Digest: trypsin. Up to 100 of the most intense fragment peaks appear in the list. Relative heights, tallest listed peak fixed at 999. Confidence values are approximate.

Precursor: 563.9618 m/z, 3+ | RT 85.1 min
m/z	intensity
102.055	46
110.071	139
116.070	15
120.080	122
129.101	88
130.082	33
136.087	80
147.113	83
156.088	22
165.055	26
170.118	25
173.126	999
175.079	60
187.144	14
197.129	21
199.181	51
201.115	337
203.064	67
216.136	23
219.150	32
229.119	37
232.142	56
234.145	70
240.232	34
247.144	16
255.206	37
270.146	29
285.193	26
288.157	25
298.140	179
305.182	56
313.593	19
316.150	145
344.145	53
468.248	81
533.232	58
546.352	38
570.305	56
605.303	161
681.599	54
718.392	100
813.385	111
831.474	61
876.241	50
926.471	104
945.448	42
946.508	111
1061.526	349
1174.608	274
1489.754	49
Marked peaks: 110.071 (Imm-H); 129.101 (y1-H2O); 147.113 (y1); 173.126 (a2); 216.136 (y2-H2O); 229.119 (int LD); 234.145 (y2); 288.157 (a3); 298.140 (b3-H2O); 305.182 (y3); 316.150 (b3); 344.145 (int LDD); 468.248 (y4); 605.303 (y5); 718.392 (y6); 831.474 (y7); 946.508 (y8); 1061.526 (y9); 1174.608 (y10); 1489.754 (y13)
Possible sequences:
#1 SLDSLLDDLLHYASK, confident, 99%
PTMs: none
Elemental formula: C75H120N18O26
Error: +0.9 ppm
Intensity explained: 65%
Backbone bonds with an ion: 12 of 14
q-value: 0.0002
Precursor neutral mass: 1688.864 Da
Order not fixed by the main ion series: S1-L2, S4-L5